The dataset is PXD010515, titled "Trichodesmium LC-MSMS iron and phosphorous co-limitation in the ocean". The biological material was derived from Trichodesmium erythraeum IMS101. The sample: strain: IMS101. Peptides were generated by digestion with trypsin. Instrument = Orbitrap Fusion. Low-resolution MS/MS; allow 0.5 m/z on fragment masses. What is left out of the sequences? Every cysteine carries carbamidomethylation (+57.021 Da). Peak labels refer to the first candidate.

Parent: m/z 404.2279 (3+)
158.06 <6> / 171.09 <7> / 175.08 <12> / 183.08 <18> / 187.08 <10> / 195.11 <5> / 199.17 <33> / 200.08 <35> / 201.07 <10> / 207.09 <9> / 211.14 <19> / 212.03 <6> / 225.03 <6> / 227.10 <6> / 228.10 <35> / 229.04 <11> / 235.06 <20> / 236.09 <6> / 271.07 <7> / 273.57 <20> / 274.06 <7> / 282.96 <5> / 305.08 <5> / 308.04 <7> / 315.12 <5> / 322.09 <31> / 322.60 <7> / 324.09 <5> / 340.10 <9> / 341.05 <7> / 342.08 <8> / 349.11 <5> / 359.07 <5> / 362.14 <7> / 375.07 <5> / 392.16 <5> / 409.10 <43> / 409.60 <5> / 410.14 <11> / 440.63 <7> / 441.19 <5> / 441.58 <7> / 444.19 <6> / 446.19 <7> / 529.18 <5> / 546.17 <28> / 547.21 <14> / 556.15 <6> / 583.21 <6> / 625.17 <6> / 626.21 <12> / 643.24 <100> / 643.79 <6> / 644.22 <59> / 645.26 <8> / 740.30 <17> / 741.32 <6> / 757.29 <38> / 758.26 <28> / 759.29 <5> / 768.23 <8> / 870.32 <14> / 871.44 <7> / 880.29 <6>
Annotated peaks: 643.24 = y5; 409.10 = y3; 757.29 = y6; 199.17 = a2; 322.09 = y2; 546.17 = y4; 273.57 = y4²⁺; 740.30 = y6-NH3; 870.32 = y7; 547.21 = y4 iso1; 626.21 = y5-NH3; 175.08 = y1; 227.10 = b2; 741.32 = y6-NH3 iso1; 305.08 = y2-NH3; 529.18 = y4-NH3
Plausible peptides:
1. LLNLNPHSFR - almost certain
Elemental formula: C55H87N17O14 | Calculated monoisotopic mass: 1209.6618 Da | Share of listed intensity explained: 44% | Bond coverage: 8 of 9 | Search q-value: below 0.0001 | From protein: magnesium chelatase (Tery_3224, Q10ZI2) | Position in protein: 1280-1289 | Protein's organism: Trichodesmium erythraeum | Precursor neutral mass: 1209.662 Da | Order taken from the database: none